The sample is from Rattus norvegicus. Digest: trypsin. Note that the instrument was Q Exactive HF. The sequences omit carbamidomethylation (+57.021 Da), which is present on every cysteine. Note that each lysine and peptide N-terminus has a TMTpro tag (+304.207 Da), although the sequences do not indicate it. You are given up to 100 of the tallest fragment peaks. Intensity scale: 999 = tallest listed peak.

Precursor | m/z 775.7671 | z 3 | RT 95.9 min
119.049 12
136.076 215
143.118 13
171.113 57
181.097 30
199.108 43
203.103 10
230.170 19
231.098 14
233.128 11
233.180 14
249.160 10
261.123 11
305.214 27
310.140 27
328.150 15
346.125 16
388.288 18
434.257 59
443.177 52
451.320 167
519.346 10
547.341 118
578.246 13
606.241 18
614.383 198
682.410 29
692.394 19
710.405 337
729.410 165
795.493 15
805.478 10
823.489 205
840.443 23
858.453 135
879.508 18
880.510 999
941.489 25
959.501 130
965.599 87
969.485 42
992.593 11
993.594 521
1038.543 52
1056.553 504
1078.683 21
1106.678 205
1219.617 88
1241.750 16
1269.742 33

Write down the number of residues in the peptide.
It has 14 residues.

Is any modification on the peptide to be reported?
The answer is no.

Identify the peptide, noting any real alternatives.
ELYLGLLYPTEDYK (99%)

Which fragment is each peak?
ion	m/z
imm(Y)	136.076
internal-LG-CO	143.118
internal-LG	171.113
internal-PT-H2O	181.097
internal-PT	199.108
internal-TE-CO	203.103
internal-TE	231.098
internal-YP-CO	233.128
internal-YP	261.123
intact tag	305.214
internal-PTE-H2O	310.140
internal-PTE	328.150
internal-TED	346.125
b1	434.257
internal-PTED	443.177
y1	451.320
a2	519.346
b2	547.341
internal-PTEDY	606.241
y2	614.383
a3	682.410
b3-H2O	692.394
b3	710.405
y3	729.410
a4	795.493
b4-H2O	805.478
b4	823.489
y4-H2O	840.443
y4	858.453
b5	880.510
y5-H2O	941.489
y5	959.501
a6	965.599
b6	993.594
y6-H2O	1038.543
y6	1056.553
a7	1078.683
b7	1106.678
y7	1219.617
a8	1241.750
b8	1269.742

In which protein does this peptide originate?
Trafficking protein particle complex subunit 2-like protein (Trappc2l, B2RYU6), residues 55 to 68; number of other genes with the same peptide: 2.

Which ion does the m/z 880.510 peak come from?
m/z: 880.510 | Ion: b5 | Description: the first 5 residues (ELYLG), charge 1+